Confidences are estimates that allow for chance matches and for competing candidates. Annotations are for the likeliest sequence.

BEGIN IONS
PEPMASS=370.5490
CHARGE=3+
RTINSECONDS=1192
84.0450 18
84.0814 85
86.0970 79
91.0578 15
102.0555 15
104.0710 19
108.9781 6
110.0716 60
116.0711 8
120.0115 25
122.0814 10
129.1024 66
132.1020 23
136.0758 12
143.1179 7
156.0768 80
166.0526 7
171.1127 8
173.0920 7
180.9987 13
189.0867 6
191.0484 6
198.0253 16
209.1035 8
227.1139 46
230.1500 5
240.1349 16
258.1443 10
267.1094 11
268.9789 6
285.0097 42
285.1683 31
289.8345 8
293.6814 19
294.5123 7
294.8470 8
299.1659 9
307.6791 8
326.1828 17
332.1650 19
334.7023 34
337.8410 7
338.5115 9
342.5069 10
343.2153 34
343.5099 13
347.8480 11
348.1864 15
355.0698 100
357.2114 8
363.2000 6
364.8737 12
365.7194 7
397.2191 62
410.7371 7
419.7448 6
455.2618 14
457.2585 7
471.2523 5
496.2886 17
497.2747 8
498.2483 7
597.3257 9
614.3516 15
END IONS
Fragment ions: y(1) = 156.0768, y(2) = 227.1139, y(3) = 326.1828, y(4) = 397.2191, y(5) = 496.2886, b(2) = 258.1443, b(5) = 614.3516, b(5)++ = 307.6791, b(6)++ = 357.2114, y(2)-H2O = 209.1035, b(2)-H2O = 240.1349, b(4)-H2O = 497.2747, b(5)-NH3 = 597.3257, b(5)-NH3++ = 299.1659, a(2) = 230.1500, precursor-NH3+++ = 364.8737, imm(E-H2O) = 84.0450, imm(K-NH3) = 84.0814, imm(E) = 102.0555, imm(H) = 110.0716
Sequence: KEKEVVAVAH
How sure: 99%
Chemical formula: C49H84N14O15; Precursor mass error: +1.0 ppm; Matched intensity: 40%; Bonds covered: 6 of 9; Measured neutral mass: 1108.625 Da; Stretches of unproven order: K1-E2, K3-V5

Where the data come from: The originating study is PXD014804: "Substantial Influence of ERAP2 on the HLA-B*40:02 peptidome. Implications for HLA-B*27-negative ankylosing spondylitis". The material is from Homo sapiens. Sample conditions: strain: HMy2.C1R transfected with HLA-B*40:02; material: B lymphoblastoid cells; extract: HLA class I-bound peptides (W6/32 immunoaffinity, acid elution). The peptides were not produced by a protease digestion step. Run on Q Exactive, fragmented with HCD.